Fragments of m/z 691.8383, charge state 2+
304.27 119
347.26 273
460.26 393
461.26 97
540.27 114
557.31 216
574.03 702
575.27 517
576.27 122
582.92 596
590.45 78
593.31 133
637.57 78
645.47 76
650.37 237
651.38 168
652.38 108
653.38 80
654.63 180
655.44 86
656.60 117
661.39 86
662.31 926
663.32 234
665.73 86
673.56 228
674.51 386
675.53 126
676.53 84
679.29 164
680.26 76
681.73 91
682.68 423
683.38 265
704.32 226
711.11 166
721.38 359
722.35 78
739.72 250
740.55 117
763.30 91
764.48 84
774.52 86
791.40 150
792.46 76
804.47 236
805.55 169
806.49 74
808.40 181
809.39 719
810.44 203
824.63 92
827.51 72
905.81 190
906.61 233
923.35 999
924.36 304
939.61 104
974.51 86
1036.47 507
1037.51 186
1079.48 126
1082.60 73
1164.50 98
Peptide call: AFQLNFSN[Deamidated]GVER
Match confidence: good
Other possibilities: n/a
Molecular formula: C61H91N17O20
Error: -0.4 ppm
Matched intensity: 53%
Measured neutral mass: 1381.662 Da
Order not fixed by the main ion series: N8-V10, E11-R12
Ions assigned: 304.27: y2, 662.31: y6, 809.39: y7, 923.35: y8, 1036.47: y9, 1164.50: y10, 582.92: y10^2, 656.60: y11^2, 347.26: b3, 721.38: b6, 808.40: b7, 1079.48: b10, 704.32: b6-NH3, 460.26: y4 or b4, 557.31: b5-NH3 or y5-H2O, 791.40: b7-NH3 or y7-H2O, 682.68: precursor-H2O^2, 663.32: y6 13C, 722.35: b6 13C, 810.44: y7 13C, 924.36: y8 13C, 1037.51: y9 13C

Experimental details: Species in the dataset: Bathymodiolus thermophilus and Bathymodiolus azoricus. Experimental condition: material: gill tissue. Peptides were produced with trypsin as the protease. Expect fragment mass errors of up to 0.5 m/z.